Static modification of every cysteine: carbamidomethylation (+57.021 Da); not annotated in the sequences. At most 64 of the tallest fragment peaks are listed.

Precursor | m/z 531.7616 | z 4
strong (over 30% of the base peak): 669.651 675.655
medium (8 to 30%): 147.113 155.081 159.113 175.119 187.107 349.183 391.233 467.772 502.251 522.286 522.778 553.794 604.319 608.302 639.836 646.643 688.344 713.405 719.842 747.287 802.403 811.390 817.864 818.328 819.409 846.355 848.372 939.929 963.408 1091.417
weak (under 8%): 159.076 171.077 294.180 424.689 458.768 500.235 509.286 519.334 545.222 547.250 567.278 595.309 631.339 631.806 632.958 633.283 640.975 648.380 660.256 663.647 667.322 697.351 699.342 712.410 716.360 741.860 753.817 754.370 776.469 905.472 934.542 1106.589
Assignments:
147.113: y1
159.076: internal TG
159.113: a2
187.107: b2
294.180: y2
391.233: y3
458.768: y8-H2O²⁺
467.772: y8²⁺
519.334: y4
553.794: y10²⁺
595.309: y11-H2O²⁺
604.319: y11²⁺
608.302: y17³⁺
631.339: y5-NH3
639.836: y12²⁺
646.643: y18³⁺
648.380: y5
675.655: y19³⁺
688.344: y13-H2O²⁺
697.351: y13²⁺
776.469: y6
846.355: b8
934.542: y8
1106.589: y10
Call: VSDREGSDATGDGTKEKPFK
Certainty: 99%
PTMs: none
Mass error: +2.0 ppm
Matched intensity: 46%
Cleavages seen: 14 of 19
From protein: Asparagine--tRNA ligase, cytoplasmic (NARS1, O43776)
Residues the ladder does not order: R4-S7, G11-D12, G13-T14

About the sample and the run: Organism of origin: Homo sapiens. Experimental condition: material: lung tissue; clinical group: adjacent non-malignant lung tissue; method: nanoLC-MS/MS, Q Exactive Plus, data-dependent, label-free. The method of fragmentation was HCD.